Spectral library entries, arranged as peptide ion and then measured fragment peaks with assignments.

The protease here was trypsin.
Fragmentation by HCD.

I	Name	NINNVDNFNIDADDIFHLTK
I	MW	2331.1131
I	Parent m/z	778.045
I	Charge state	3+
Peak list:
#1 [175.120,8]
#2 [183.114,14]
#3 [184.071,5]
#4 [199.181,9]
#5 [200.140,100] = a2
#6 [201.123,8]
#7 [214.118,6]
#8 [226.120,17]
#9 [227.177,9]
#10 [228.135,29] = b2
#11 [229.093,18]
#12 [229.479,5]
#13 [230.078,10]
#14 [233.165,5]
#15 [243.134,9]
#16 [244.129,21]
#17 [251.151,8]
#18 [262.086,6]
#19 [270.146,13]
#20 [288.156,6]
#21 [328.162,5] = internal-NNV
#22 [329.218,7]
#23 [339.204,21]
#24 [346.175,9]
#25 [353.217,5]
#26 [356.224,5]
#27 [357.215,7]
#28 [361.247,6] = y3
#29 [445.362,4]
#30 [451.241,5]
#31 [498.303,13] = y4
#32 [645.371,9] = y5
#33 [687.267,5]
#34 [730.235,25]
#35 [758.459,10] = y6
#36 [843.317,20]
#37 [873.487,11] = y7
#38 [876.459,5]
#39 [914.404,11] = b8-NH3
#40 [927.420,7]
#41 [931.423,7] = b8
#42 [956.401,25]
#43 [975.483,6]
#44 [985.473,6]
#45 [988.513,12] = y8
#46 [1028.450,8] = b9-NH3
#47 [1059.546,13] = y9
#48 [1085.446,55]
#49 [1086.435,25]
#50 [1096.494,7]
#51 [1155.565,21]
#52 [1174.574,36] = y10
#53 [1198.522,30]
#54 [1287.641,9] = y11
#55 [1311.590,7]
#56 [1401.689,14] = y12
Probability: 99%